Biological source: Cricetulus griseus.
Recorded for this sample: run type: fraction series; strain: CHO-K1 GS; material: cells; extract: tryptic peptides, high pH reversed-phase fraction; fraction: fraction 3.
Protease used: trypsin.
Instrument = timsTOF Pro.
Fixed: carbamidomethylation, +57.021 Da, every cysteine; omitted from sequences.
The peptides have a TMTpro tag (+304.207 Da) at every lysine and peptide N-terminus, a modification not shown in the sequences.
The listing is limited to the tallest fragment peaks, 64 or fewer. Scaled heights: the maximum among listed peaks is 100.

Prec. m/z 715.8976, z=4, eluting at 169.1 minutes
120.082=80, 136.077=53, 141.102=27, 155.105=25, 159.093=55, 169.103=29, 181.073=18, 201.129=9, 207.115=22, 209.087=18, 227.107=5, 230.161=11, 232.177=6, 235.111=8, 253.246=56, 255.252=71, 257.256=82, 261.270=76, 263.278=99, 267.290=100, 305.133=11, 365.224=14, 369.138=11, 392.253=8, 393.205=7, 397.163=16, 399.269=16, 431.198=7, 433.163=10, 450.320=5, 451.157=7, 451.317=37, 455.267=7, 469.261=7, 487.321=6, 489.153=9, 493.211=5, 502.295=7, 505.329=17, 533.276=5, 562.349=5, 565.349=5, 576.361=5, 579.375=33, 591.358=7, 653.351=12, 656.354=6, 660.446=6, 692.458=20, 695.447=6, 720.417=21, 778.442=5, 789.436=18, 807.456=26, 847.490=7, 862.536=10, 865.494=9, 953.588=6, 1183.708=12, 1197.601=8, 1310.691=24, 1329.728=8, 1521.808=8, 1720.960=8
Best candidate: SLSQSFENLLDEPAYGLIQK
Match confidence: 90%
Modifications: only the fixed ones | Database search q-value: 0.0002 | Organism: Cricetulus griseus | Precursor neutral mass: 2859.561 Da | Residues whose order the peaks leave open: S1-L2, S3-Q4, F6-N8, L10-L17
Assignments:
120.082=80 = F immonium, 136.077=53 = Y immonium, 141.102=27 = n/a, 155.105=25 = n/a, 159.093=55 = n/a, 169.103=29 = n/a, 181.073=18 = n/a, 201.129=9 = n/a, 207.115=22 = n/a, 209.087=18 = n/a, 227.107=5 = n/a, 230.161=11 = n/a, 232.177=6 = n/a, 235.111=8 = n/a, 253.246=56 = n/a, 255.252=71 = n/a, 257.256=82 = n/a, 261.270=76 = n/a, 263.278=99 = n/a, 267.290=100 = n/a, 305.133=11 = n/a, 365.224=14 = n/a, 369.138=11 = n/a, 392.253=8 = n/a, 393.205=7 = n/a, 397.163=16 = n/a, 399.269=16 = n/a, 431.198=7 = n/a, 433.163=10 = n/a, 450.320=5 = n/a, 451.157=7 = n/a, 451.317=37 = y1, 455.267=7 = n/a, 469.261=7 = n/a, 487.321=6 = b2-H2O, 489.153=9 = n/a, 493.211=5 = n/a, 502.295=7 = n/a, 505.329=17 = b2, 533.276=5 = n/a, 562.349=5 = y2-NH3, 565.349=5 = n/a, 576.361=5 = n/a, 579.375=33 = y2, 591.358=7 = n/a, 653.351=12 = n/a, 656.354=6 = n/a, 660.446=6 = n/a, 692.458=20 = y3, 695.447=6 = n/a, 720.417=21 = b4, 778.442=5 = n/a, 789.436=18 = b5-H2O, 807.456=26 = b5, 847.490=7 = n/a, 862.536=10 = n/a, 865.494=9 = n/a, 953.588=6 = n/a, 1183.708=12 = n/a, 1197.601=8 = b8, 1310.691=24 = b9, 1329.728=8 = n/a, 1521.808=8 = n/a, 1720.960=8 = n/a